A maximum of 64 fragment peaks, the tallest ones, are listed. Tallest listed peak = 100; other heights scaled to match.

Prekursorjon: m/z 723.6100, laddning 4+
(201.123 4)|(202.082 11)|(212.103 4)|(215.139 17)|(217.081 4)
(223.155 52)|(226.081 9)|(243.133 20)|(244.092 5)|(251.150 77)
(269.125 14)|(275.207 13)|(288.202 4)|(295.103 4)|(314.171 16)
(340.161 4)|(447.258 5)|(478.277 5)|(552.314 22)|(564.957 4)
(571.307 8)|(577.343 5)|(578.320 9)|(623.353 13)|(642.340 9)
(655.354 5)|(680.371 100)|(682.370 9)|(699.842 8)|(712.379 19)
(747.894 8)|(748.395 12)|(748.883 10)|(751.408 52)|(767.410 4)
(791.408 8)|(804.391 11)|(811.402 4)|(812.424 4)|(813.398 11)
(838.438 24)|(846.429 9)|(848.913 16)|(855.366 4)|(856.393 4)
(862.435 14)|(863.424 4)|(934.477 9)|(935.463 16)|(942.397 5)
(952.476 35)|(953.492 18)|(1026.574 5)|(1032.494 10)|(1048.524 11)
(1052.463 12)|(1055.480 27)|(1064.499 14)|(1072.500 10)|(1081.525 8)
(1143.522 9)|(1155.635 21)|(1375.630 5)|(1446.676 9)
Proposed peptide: HLPSSDSMSLKVDVEALENSAGATYIR isolated at M+1 (confidence 0.90)
Mods: none
Molecular formula: C123H200N34O44S
Monoisotopic mass: 2889.4178 Da
Organism: Homo sapiens
Measured neutral mass: 2890.411 Da (M+1 peak)
Order taken from the database: H1-L2, P3-M8, K11-E15, T24-Y25, I26-R27
Peak assignments: y2 = 288.202, y4 = 552.314, y5 = 623.353, y6 = 680.371, y7 = 751.408, y8 = 838.438, y9 = 952.476, y10 = 1081.525, b2 = 251.150, b8 = 855.366, b9 = 942.397, b10 = 1055.480, b15^2 = 813.398, b16^2 = 848.913, y9-H2O = 934.477, y9-NH3 = 935.463, y10-NH3 = 1064.499, b15-H2O^2 = 804.391, a2 = 223.155, internal SL = 201.123, internal NS = 202.082, internal LE-CO = 215.139, internal EN-H2O = 226.081, internal LE = 243.133, internal EN = 244.092, internal VDV = 314.171

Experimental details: The sample derives from Homo sapiens. Experimental condition: material: cultured cells; fraction: HILIC fraction 14. Enzymatic digestion was performed using trypsin. These are HCD spectra.